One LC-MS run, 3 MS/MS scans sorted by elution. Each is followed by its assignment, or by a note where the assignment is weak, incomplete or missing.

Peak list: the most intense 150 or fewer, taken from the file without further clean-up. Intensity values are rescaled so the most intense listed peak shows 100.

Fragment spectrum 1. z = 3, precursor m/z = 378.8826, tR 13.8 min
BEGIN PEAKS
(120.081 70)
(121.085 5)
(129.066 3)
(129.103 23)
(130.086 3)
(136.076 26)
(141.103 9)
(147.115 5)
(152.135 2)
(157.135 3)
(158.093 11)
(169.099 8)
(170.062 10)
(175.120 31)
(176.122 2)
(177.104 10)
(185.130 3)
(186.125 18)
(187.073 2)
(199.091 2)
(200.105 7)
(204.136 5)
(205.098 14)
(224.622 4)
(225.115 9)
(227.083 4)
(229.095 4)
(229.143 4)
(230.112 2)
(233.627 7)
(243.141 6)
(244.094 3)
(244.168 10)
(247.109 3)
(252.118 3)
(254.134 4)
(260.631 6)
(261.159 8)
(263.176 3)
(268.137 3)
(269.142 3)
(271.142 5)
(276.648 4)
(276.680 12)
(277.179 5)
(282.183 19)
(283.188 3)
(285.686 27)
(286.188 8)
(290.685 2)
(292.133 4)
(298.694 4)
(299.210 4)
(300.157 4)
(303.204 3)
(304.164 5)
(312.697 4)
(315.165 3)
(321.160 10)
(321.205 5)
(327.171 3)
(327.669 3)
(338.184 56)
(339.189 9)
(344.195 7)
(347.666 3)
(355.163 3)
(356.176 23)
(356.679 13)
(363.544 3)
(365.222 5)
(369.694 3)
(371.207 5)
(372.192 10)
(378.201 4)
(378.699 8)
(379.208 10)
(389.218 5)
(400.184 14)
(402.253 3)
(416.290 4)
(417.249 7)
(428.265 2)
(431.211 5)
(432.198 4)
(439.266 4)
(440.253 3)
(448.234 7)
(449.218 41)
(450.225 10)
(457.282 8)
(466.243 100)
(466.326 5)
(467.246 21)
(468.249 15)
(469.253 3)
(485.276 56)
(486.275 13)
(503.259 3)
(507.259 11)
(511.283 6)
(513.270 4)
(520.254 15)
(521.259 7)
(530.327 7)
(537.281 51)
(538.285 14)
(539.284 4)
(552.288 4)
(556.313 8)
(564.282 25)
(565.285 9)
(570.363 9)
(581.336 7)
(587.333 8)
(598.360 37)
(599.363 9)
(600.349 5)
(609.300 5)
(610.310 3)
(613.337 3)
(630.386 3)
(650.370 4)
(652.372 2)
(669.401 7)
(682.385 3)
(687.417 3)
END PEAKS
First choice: IK[+57.0215]GELAQYR
P(correct): 60%
Alternative assignments: IKGE[+57.0215]LAQYR (confidence 15%); something else (confidence 25%)
Ion assignments (best match):
* 175.120 = y1
* 338.184 = y2
* 466.243 = y3
* 233.627 = y3++
* 537.281 = y4
* 269.142 = y4++
* 650.370 = y5
* 511.283 = y8++
* 299.210 = b2
* 485.276 = b4
* 243.141 = b4++
* 598.360 = b5
* 669.401 = b6
* 158.093 = y1-NH3
* 321.160 = y2-NH3
* 448.234 = y3-H2O
* 449.218 = y3-NH3
* 225.115 = y3-NH3++
* 520.254 = y4-NH3
* 260.631 = y4-NH3++
* 282.183 = b2-NH3
* 141.103 = b2-H2O++
* 581.336 = b5-NH3
* 652.372 = b6-NH3
* 457.282 = a4
* 570.363 = a5
* 157.135 = LA-CO internal
* 185.130 = LA internal
* 187.073 = GE internal
* 200.105 = AQ internal
* 292.133 = QY internal
* 300.157 = GEL internal
* 372.192 = K[+57.0215]GE internal
* 136.076 = imm. Y
* 176.122 = y1 iso1
* 283.188 = b2-NH3 iso1
* 339.189 = y2 iso1
* 450.225 = y3-NH3 iso1
* 467.246 = y3 iso1
* 486.275 = b4 iso1
* 521.259 = y4-NH3 iso1
* 538.285 = y4 iso1
* 539.284 = y4 iso2
* 599.363 = b5 iso1

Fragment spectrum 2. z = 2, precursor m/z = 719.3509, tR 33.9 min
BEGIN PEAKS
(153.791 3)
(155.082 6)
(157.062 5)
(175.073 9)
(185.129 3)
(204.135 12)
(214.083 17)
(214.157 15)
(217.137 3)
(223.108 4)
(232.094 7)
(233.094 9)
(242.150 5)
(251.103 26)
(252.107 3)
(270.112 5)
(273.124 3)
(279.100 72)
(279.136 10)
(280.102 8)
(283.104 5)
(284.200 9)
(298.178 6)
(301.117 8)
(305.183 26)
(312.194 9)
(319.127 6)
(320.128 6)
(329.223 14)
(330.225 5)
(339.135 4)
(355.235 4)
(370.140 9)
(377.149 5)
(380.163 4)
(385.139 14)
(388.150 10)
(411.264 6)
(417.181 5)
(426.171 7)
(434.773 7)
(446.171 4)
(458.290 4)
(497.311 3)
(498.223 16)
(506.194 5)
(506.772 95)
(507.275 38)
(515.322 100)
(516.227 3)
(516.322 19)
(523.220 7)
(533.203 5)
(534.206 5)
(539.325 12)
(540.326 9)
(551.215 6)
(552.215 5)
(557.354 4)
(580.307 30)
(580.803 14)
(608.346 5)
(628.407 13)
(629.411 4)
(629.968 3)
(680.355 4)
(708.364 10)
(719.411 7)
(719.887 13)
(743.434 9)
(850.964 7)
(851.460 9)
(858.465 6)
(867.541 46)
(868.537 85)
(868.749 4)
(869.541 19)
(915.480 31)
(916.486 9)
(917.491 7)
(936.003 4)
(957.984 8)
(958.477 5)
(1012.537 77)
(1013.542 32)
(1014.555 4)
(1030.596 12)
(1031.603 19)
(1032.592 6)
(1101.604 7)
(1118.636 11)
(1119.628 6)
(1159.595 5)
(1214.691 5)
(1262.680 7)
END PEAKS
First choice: unknown

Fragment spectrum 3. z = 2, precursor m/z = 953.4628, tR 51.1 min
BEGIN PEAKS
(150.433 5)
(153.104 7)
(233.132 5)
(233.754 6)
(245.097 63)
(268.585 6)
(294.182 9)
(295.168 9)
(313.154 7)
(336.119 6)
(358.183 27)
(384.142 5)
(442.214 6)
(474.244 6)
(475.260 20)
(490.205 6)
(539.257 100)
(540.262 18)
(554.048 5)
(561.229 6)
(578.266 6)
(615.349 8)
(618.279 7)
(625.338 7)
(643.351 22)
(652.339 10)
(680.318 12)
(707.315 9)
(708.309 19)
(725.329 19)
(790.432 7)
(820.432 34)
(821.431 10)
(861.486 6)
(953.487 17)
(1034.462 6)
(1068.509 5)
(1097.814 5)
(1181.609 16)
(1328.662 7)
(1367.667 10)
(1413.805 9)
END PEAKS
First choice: ANATGYFPYTPALPM[+15.9949]LY
P(correct): 85%
Alternative assignments: something else (confidence 15%)
Monoisotopic mass: 1904.9019 Da | Cleavages seen: 6 of 16 | From protein: Serine--glyoxylate aminotransferase (SAMN05444581_10176, A0A1I3VS56) | Cleavage: one end was not made by the enzyme | Order taken from the database: A1-Y6, P8-T10, P11-A12, P14-M15, L16-Y17
Ion assignments:
* 295.168 = y2
* 539.257 = y4
* 652.339 = y5
* 820.432 = y7
* 1181.609 = y10
* 1328.662 = y11
* 578.266 = b6
* 725.329 = b7
* 1367.667 = b13
* 475.260 = y4-CH4SO
* 561.229 = b6-NH3
* 707.315 = b7-H2O
* 708.309 = b7-NH3
* 245.097 = PM[+15.9949] internal
* 358.183 = LPM[+15.9949] internal
* 643.351 = PYTPAL internal
* 540.262 = y4 iso1
* 821.431 = y7 iso1

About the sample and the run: Organisms in this study: Methylocystis rosea SV97 and Methylocapsa palsarum. The protein sample was treated with trypsin for digestion. Acquisition: HCD on Orbitrap Exploris 480.